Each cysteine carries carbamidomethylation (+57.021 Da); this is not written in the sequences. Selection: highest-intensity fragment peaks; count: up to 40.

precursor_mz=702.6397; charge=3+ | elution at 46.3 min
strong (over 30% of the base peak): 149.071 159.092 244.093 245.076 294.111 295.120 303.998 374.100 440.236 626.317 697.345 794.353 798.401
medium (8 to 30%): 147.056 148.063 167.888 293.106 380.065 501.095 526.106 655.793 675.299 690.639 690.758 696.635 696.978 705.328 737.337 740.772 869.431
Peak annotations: 440.236 is y3, 626.317 is y4, 697.345 is y5, 798.401 is y6, 869.431 is y7, 737.337 is y13^2, 705.328 is y13-64^2, 374.100 is b3-17, 696.635 is prec-18^3, 244.093 is int(GGE), 159.092 is imm. W
Peptide matches:
* QM[Oxidation]DELVDM[Oxidation]GGEATAWHQR | fairly high, 90%
Elemental formula: C86H132N26O32S2 | Calculated monoisotopic mass: 2104.8942 Da | Mass error: +1.4 ppm | Explained intensity: 35% | Bonds covered: 6 of 17 | Protein match: Synaptic vesicle glycoprotein 2A (sv2a, E7F6Z2) | Measured neutral mass: 2104.897 Da

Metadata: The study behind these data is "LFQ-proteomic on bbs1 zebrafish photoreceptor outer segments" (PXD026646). The sample comes from Danio rerio. Digest: trypsin. Spectra from Q Exactive HF, fragmentation method HCD.